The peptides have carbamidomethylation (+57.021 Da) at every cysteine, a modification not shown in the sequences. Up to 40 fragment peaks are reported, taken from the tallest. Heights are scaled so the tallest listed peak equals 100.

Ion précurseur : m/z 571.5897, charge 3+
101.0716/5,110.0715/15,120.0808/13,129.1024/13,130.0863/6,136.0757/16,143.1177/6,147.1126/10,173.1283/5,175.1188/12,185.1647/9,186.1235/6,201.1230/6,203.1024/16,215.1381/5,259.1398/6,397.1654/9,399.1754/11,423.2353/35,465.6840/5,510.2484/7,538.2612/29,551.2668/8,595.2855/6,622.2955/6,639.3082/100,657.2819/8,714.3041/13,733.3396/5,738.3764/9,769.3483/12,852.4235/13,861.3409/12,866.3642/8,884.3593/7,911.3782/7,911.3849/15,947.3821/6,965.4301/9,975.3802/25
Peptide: VCHLM[Oxidation]GM[Oxidation]NVTDFTR 0.99
PTMs: oxidation on M5 and oxidation on M7; Precursor error: -0.4 ppm; Intensity explained: 66%; Bonds covered: 10 of 13; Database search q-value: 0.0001; Species: Danio rerio; Observed mass: 1711.747 Da; Order not fixed by the main ion series: V1-H3, F12-T13
Peak assignments: 175.12 is y1; 423.24 is y3; 538.26 is y4; 639.31 is y5; 738.38 is y6; 852.42 is y7; 397.17 is b3; 510.25 is b4; 657.28 is b5; 714.30 is b6; 861.34 is b7; 975.38 is b8; 259.14 is y2-NH3; 911.38 is b8-CH4SO; 947.38 is a8; 173.13 is int VT-CO; 201.12 is int VT; 110.07 is immonium H; 120.08 is immonium F

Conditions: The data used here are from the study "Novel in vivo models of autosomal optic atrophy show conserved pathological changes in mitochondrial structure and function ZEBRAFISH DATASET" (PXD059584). Sample organism: Danio rerio. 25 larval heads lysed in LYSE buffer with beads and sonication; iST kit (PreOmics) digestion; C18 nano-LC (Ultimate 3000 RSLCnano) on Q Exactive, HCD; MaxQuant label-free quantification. Conditions of this sample: material: larval heads. Cleaved with trypsin. For these measurements the instrument was Q Exactive. Fragment peaks have been charge-reduced to 1+ wherever their charge could be determined.